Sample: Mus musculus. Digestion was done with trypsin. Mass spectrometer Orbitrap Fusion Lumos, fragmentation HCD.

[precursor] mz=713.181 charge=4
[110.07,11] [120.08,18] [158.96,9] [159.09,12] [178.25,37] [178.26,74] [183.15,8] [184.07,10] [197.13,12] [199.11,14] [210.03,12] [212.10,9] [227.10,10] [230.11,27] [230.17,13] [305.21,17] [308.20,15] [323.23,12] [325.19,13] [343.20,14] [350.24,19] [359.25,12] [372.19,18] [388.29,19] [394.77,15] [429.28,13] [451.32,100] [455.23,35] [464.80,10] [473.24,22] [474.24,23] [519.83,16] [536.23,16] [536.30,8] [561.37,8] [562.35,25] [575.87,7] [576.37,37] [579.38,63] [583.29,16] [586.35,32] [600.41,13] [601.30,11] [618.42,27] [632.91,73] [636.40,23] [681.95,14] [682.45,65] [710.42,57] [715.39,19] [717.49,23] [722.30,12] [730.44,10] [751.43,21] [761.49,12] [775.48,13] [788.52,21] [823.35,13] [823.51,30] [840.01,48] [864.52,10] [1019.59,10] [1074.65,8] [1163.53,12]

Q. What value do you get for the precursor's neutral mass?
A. From (m/z − 1.00728) × 4 we get 2848.695 Da.

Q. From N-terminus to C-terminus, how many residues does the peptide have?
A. The peptide has 18 residues.

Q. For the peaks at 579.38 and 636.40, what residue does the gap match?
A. It works out to 57.02, which fits glycine (G) (residue mass 57.02).

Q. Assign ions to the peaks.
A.
ion	m/z
y1 +K(tmtpro)	451.32
y3 +GA	579.38
y4 +G	636.40
y5 +D	751.43
y6 +I	864.52
y8 +PI	1074.65
y9²⁺ +P	586.35
b4²⁺	519.83
b5²⁺ +L	576.37
b6²⁺ +L	632.91
b7²⁺ +V	682.45
b8²⁺ +W	775.48
b9²⁺ +E	840.01
y3-H2O	561.37
y3-NH3	562.35
int(PPI)	308.20
Imm-W	159.09
tag ion	305.21

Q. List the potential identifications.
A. {"(tmtpro)-K(tmtpro)DSVLLVWEPPIIDGGAK(tmtpro)": 0.99}

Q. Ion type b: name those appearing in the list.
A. b4, b5, b6, b7, b8 and b9.

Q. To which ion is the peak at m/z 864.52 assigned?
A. m/z 864.52 corresponds to y6, i.e. the last 6 residues (IDGGAK), charge 1+.

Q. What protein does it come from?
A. Titin (Ttn, A2ASS6), residues 25918 to 25935.